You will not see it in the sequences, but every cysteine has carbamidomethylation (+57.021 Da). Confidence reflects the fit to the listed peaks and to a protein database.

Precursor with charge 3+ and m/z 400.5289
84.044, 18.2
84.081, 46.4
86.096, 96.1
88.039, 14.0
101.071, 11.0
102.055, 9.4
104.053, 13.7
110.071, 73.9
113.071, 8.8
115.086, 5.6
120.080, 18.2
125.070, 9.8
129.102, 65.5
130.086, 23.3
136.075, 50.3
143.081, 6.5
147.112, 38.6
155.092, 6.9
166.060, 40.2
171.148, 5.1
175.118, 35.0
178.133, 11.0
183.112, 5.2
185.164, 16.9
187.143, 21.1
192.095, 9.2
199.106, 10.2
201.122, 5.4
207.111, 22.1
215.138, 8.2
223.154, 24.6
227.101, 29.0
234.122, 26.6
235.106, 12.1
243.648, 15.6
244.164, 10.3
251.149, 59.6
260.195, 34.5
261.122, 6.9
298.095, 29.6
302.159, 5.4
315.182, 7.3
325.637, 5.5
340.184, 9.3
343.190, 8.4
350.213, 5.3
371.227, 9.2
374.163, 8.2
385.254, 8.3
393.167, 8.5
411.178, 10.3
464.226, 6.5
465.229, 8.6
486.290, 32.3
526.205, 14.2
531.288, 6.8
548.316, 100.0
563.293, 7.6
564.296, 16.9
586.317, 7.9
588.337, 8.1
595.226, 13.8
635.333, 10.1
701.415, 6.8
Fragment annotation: 147.112 y1 +K, 260.195 y2 +L, 486.290 y4 +PE, 243.648 y4(2+), 298.095 b2 +HC, 411.178 b3 +L, 526.205 b4 +D, 129.102 y1-18, 130.086 y1-17, 371.227 y3-18, 393.167 b3-18, 595.226 b5-18, 340.184 int(PEL), 84.044 imm E-18, 84.081 imm K-17, 86.096 imm L/I, 88.039 imm D, 102.055 imm E, 110.071 imm H
Hits:
* HCLDSTPELK [99%]
Modified residues: only the fixed ones
Calculated mass: 1198.5652 Da
Precursor error: -0.3 ppm
Backbone bonds with an ion: 6 of 9
Protein match: Glutathione S-transferase omega (GSTO1, A0A671WJM6)
Protein positions: 190-199
Organism: Sparus aurata
Measured neutral mass: 1198.565 Da

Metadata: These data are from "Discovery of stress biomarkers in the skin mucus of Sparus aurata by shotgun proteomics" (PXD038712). The sample originates from Sparus aurata. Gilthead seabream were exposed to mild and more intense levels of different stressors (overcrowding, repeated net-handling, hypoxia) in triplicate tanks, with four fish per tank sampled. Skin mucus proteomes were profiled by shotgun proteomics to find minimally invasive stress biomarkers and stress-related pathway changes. Sample details: material: skin mucus; treatment: hypoxia. Proteins were digested with trypsin. The mass spectrometer used for acquisition was Q Exactive.